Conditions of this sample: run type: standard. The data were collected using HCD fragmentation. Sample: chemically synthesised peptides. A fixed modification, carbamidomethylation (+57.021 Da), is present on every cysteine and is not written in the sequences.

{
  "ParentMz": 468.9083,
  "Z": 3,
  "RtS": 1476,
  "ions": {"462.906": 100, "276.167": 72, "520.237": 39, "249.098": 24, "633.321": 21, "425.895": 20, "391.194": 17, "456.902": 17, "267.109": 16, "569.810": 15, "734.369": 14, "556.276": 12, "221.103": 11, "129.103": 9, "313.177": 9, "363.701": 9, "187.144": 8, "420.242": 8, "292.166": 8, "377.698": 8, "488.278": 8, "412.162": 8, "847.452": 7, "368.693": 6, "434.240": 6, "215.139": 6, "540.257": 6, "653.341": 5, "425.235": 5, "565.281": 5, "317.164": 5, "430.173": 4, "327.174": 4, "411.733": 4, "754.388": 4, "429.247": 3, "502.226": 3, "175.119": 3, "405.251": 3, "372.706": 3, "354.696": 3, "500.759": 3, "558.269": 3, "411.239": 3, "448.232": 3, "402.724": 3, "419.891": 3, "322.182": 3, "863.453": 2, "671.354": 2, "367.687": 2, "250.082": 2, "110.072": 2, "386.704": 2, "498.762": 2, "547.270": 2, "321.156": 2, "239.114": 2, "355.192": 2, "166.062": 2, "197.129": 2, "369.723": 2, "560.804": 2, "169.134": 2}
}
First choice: EHYKITLEDTR (99%)
Modified residues: none
Calculated mass: 1403.7045 Da
Precursor error: -1.0 ppm
Matched intensity: 80%
Cleavages seen: 10 of 10
Neutral mass: 1403.703 Da
Ion assignments:
* 462.906 = p-H2O+++
* 276.167 = y2
* 520.237 = y4
* 249.098 = b2-H2O
* 633.321 = y5
* 425.895 = y10+++
* 391.194 = y3
* 267.109 = b2
* 569.810 = y9++
* 734.369 = y6
* 556.276 = b9-H2O++
* 187.144 = int(IT-CO)
* 292.166 = int(YK)
* 377.698 = b6-H2O++
* 488.278 = y8++
* 412.162 = b3-H2O
* 847.452 = y7
* 434.240 = b7-H2O++
* 215.139 = int(IT)
* 540.257 = b4-H2O
* 653.341 = b5-H2O
* 565.281 = b9++
* 317.164 = y5++
* 430.173 = b3
* 327.174 = b5-H2O++
* 754.388 = b6-H2O
* 502.226 = y4-H2O
* 175.119 = y1
* 405.251 = int(YKI)
* 558.269 = b4
* 671.354 = b5
* 367.687 = y6++
* 110.072 = immonium H
* 386.704 = b6++
* 498.762 = b8-H2O++
* 239.114 = a2
* 197.129 = int(IT-H2O)
* 560.804 = y9-H2O++